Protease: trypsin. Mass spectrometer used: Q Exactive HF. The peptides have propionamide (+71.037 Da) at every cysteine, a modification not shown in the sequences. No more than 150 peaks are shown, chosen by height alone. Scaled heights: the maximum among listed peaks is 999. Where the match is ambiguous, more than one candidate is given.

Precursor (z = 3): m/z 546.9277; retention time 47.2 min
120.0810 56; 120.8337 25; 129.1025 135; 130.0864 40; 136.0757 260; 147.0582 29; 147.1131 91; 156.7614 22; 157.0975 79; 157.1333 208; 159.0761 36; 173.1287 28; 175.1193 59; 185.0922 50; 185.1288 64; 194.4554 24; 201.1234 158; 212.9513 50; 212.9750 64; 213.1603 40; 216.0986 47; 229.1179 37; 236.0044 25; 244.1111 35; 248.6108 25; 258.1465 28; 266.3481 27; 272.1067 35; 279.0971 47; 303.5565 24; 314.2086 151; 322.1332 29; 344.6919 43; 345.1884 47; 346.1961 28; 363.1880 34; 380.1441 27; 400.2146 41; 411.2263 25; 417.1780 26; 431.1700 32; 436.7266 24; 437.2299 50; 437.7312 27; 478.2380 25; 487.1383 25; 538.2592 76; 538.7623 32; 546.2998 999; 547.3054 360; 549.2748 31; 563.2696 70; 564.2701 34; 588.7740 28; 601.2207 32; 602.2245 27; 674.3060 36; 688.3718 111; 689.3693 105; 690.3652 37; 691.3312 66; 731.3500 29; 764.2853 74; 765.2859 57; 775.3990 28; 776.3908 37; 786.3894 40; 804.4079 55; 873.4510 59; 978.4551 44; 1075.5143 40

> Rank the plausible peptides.
- AIYDTPCIQAESEK (confident, 99%)

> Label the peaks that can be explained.
y1 147.1131
y3 363.1880
y5 563.2696
y6 691.3312
y7 804.4079
y8 978.4551
y9 1075.5143
y9²⁺ 538.2592
y10²⁺ 588.7740
b2 185.1288
y1-H2O 129.1025
y1-NH3 130.0864
y2-H2O 258.1465
y6-NH3 674.3060
y7-H2O 786.3894
a2 157.1333
internal YDT 380.1441
imm(Y) 136.0757
y9²⁺ isotope 538.7623
y5 isotope 564.2701

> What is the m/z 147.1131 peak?
The signal at m/z 147.1131 corresponds to y1, namely the last residue (K), charge 1+.